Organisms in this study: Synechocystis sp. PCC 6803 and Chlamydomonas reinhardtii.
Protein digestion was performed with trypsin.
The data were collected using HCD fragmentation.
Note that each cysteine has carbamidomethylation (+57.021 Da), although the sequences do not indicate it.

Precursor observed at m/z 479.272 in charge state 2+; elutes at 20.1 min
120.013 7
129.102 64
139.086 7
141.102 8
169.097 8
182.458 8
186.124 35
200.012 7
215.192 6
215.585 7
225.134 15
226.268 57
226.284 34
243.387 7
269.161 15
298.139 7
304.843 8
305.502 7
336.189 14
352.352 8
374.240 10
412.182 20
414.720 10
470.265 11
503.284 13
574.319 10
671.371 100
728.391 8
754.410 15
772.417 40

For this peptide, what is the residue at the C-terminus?
Lysine [K].

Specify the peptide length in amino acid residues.
9 residues long.

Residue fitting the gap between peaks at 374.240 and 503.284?
A difference of 129.044 is observed; it matches glutamate (E), residue mass 129.043.

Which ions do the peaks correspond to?
374.240 [y3 +NIK], 503.284 [y4 +E], 574.319 [y5 +A], 671.371 [y6 +P], 336.189 [y6 2+], 772.417 [y7 +T], 186.124 [b2 +GK], 129.102 [y1-H2O], 754.410 [y7-H2O], 169.097 [b2-NH3], 269.161 [b3-H2O], 470.265 [prec-H2O 2+], 298.139 [int(PAE)], 412.182 [int(PAEN)]

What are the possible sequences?
#1 GKTPAENIK 0.99

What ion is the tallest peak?
m/z 671.371 is assigned as y6, that is, the last 6 residues (PAENIK), charge 1+.

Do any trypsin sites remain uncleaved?
1, located after K2.

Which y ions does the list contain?
y3, y4, y5, y6 and y7.